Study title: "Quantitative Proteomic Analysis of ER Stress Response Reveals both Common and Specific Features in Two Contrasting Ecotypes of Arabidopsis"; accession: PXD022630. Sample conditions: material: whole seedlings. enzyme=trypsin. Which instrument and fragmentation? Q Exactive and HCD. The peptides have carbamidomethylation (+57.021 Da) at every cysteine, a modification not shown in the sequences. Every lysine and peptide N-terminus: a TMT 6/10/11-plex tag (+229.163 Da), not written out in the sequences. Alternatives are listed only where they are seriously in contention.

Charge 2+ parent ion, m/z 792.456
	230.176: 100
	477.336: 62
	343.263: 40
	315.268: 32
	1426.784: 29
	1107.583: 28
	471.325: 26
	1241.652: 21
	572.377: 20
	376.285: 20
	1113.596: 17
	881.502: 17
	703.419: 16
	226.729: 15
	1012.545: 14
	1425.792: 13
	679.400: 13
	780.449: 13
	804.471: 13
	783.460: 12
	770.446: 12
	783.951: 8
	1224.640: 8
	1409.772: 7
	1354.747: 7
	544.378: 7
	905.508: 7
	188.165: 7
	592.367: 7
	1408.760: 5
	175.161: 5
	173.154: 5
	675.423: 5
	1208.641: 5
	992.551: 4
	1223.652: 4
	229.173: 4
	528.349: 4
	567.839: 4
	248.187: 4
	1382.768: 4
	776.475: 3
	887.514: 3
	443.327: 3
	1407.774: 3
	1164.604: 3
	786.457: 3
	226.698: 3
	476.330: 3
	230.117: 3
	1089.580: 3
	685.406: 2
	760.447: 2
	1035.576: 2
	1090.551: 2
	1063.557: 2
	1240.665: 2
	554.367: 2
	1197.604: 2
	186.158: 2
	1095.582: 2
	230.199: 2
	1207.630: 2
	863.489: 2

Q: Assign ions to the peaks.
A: 230.117 = internal QT; 230.176 = whole tag; 315.268 = a1; 343.263 = b1; 376.285 = y1; 443.327 = a2; 471.325 = b2; 477.336 = y2; 544.378 = a3; 554.367 = b3-H2O; 572.377 = b3; 592.367 = y3; 675.423 = a4; 679.400 = y4; 685.406 = b4-H2O; 703.419 = b4; 776.475 = a5; 780.449 = y5; 783.460 = precursor-H2O++; 783.951 = precursor-NH3++; 786.457 = b5-H2O; 804.471 = b5; 863.489 = y6-H2O; 881.502 = y6; 887.514 = b6-H2O; 992.551 = b7; 1012.545 = y7; 1089.580 = b8-H2O; 1090.551 = b8-NH3; 1095.582 = y8-H2O; 1107.583 = b8; 1113.596 = y8; 1208.641 = b9; 1223.652 = y9-H2O; 1224.640 = y9-NH3; 1241.652 = y9

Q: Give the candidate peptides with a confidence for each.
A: IQTMTTSDTK
Probability: 0.99

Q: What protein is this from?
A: 4-hydroxy-3-methylbut-2-en-1-yl diphosphate synthase (ferredoxin), chloroplastic (ISPG, F4K0E8), residues 105 to 114; the same sequence is also encoded elsewhere (other genes: 2).

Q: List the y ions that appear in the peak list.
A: y1, y2, y3, y4, y5, y6, y7, y8 and y9.